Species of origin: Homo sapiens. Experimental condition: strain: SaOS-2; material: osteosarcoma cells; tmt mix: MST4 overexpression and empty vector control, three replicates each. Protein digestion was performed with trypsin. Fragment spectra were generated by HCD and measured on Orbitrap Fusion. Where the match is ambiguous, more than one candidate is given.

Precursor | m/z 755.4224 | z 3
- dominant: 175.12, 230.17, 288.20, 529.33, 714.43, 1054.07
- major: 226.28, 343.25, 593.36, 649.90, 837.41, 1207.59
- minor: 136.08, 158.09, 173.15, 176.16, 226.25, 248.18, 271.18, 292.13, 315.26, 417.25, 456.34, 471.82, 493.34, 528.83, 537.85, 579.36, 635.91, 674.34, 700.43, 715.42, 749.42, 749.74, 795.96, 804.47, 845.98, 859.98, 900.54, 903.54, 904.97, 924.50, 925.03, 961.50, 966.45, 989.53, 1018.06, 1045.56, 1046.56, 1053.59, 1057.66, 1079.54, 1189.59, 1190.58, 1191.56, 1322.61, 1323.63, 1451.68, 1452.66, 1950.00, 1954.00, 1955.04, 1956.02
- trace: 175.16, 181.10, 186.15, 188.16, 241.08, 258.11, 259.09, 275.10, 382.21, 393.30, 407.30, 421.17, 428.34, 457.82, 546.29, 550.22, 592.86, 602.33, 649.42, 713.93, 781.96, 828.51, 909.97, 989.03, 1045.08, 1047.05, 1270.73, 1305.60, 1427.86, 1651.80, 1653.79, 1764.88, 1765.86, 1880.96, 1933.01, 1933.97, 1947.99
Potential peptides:
1) [TMT6plex]-LIK[TMT6plex]EDQLEYQEELR (99%)
Mods: a TMT 6/10/11-plex tag on the N-terminus and a TMT 6/10/11-plex tag on K3 | Calculated mass: 2263.2466 Da | Error: -0.5 ppm | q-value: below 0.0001 | Source protein: Dedicator of cytokinesis protein 10 (DOCK10, Q96BY6) | Residues whose order the peaks leave open: none
Ions assigned: immonium Y 136.08, y1-NH3+ 158.09, y1+ 175.12, whole tag 230.17, internal-EE-H2O 241.08, internal-QE 258.11, internal-EE 259.09, y2-NH3+ 271.18, y2+ 288.20, internal-YQ 292.13, a1+ 315.26, b1+ 343.25, b3++ 407.30, y3+ 417.25, internal-EYQ 421.17, a2+ 428.34, b2+ 456.34, b4++ 471.82, b5++ 529.33, y4+ 546.29, internal-EYQE 550.22, b6++ 593.36, internal-K[TMT6plex]ED 602.33, b7++ 649.90, y5+ 674.34, b8++ 714.43, internal-IK[TMT6plex]ED 715.42, parent-H2O+++ 749.42, parent-NH3+++ 749.74, b9++ 795.96, y6+ 837.41, b10++ 859.98, y12++ 904.97, b11++ 924.50, y13++ 961.50, y7+ 966.45, b12++ 989.03, b12++ isotope 989.53, b13++ 1045.56, b5+ 1057.66, y8+ 1079.54, y9-H2O+ 1189.59, y9-NH3+ 1190.58, y9+ 1207.59, y10-NH3+ 1305.60, y10+ 1322.61, b8+ 1427.86, y11+ 1451.68